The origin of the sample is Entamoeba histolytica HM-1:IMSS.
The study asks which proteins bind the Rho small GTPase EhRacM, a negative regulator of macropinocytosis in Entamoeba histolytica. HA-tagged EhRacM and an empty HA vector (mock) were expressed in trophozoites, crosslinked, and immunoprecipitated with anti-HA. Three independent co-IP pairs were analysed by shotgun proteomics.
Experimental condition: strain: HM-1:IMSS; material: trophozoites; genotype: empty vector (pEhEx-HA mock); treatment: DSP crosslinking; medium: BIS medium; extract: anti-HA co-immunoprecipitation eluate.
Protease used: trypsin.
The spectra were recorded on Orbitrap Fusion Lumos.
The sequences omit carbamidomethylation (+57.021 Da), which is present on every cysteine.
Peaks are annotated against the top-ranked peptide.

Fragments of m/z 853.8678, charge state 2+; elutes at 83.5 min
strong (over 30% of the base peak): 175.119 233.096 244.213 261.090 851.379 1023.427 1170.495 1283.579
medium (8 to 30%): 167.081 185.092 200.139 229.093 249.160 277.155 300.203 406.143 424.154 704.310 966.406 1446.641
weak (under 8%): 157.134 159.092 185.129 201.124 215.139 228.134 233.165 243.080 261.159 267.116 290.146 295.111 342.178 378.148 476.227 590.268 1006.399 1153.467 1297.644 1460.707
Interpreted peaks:
1170.495	y9
1023.427	y8
261.090	b2
1283.579	y10
233.096	a2
851.379	y6
175.119	y1
424.154	b3
406.143	b3-18
249.160	int YL-28
1446.641	y11
966.406	y7
277.155	int YL
229.093	int NN
704.310	y5
233.165	int LF-28
243.080	b2-18
590.268	y4
476.227	y3
290.146	y2
1153.467	y9-17
1006.399	y8-17
295.111	int MY
159.092	imm W
261.159	int LF
267.116	int MY-28
First choice: EMYLFGDFNNWDR (very strong, 99%)
PTMs: none; Theoretical neutral mass: 1705.7195 Da; Precursor mass error: +0.9 ppm; Cleavages seen: 11 of 12; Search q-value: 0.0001; Neutral mass: 1705.721 Da; Order taken from the database: E1-M2